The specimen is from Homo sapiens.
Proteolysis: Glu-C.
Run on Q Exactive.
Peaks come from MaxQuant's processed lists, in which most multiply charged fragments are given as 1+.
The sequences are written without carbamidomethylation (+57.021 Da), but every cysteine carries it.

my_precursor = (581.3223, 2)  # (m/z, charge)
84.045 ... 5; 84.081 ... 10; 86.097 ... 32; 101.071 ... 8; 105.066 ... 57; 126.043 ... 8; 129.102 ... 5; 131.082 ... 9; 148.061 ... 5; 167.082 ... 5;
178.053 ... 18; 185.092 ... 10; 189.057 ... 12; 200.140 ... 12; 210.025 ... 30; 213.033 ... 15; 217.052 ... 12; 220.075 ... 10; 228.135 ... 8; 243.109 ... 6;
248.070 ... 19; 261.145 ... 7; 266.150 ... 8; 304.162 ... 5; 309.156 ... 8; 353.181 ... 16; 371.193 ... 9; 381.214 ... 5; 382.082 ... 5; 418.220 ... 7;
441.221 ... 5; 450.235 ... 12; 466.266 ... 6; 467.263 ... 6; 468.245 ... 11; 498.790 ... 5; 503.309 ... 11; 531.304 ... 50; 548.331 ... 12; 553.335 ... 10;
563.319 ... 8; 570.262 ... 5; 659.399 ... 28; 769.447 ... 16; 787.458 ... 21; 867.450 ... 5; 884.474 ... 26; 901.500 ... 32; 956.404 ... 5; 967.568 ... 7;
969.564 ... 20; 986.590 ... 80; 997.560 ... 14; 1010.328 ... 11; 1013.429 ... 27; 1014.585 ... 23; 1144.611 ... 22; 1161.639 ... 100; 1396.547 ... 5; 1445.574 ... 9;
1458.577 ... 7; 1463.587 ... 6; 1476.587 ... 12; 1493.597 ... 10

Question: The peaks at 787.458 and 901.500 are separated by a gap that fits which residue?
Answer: The gap amounts to 114.042; the matching residue is asparagine (N) at residue mass 114.043.

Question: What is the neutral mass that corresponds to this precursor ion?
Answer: The neutral mass is 1160.630 Da, from (m/z − 1.00728) × 2.

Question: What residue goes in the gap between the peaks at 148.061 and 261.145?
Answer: The spacing comes out at 113.084. That corresponds to leucine or isoleucine (L/I), residue mass 113.084.

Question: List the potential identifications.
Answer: RNFLKQNIE
Estimated probability: 0.99

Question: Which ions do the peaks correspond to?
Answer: 84.045 [E-H2O immonium], 84.081 [K-NH3 immonium], 86.097 [L/I immonium], 101.071 [Q immonium], 148.061 [y1], 261.145 [y2], 418.220 [b3], 498.790 [b8-H2O²⁺], 503.309 [a4], 531.304 [b4], 659.399 [b5], 769.447 [b6-H2O], 787.458 [b6], 884.474 [b7-NH3], 901.500 [b7], 986.590 [a8], 997.560 [b8-NH3], 1014.585 [b8], 1161.639 [parent]

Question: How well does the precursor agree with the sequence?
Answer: The theoretical m/z is 581.3224, which gives an error of -0.1 ppm.

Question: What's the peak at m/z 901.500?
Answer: m/z 901.500 is identified as b7, representing the first 7 residues (RNFLKQN), charge 1+.